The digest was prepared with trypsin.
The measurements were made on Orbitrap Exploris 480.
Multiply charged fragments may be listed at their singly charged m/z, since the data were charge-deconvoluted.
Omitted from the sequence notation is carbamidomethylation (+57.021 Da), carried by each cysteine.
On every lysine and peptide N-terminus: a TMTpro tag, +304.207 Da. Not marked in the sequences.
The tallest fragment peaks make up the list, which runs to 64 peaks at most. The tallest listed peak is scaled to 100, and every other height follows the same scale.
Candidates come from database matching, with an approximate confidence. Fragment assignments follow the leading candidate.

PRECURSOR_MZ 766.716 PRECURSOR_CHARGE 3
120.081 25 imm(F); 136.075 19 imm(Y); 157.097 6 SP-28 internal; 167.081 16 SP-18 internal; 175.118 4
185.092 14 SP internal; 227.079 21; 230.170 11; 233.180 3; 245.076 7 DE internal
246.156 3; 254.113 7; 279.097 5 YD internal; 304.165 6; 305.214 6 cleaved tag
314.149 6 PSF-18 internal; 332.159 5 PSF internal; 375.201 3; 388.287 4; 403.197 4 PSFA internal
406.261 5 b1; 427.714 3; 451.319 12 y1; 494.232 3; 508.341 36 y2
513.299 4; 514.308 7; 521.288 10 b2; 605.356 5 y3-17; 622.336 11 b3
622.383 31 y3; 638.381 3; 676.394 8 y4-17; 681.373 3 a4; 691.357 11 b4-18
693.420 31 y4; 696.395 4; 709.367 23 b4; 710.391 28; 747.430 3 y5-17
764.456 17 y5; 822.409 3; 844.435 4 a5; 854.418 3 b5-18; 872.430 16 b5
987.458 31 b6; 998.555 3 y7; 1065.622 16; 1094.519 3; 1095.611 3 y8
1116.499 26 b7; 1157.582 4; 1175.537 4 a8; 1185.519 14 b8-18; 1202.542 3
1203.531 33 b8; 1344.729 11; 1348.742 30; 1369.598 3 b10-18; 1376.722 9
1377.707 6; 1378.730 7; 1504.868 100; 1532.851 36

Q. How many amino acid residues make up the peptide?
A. Length: 16 residues.

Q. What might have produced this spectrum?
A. TDTSYDESPSFAANGK [99%]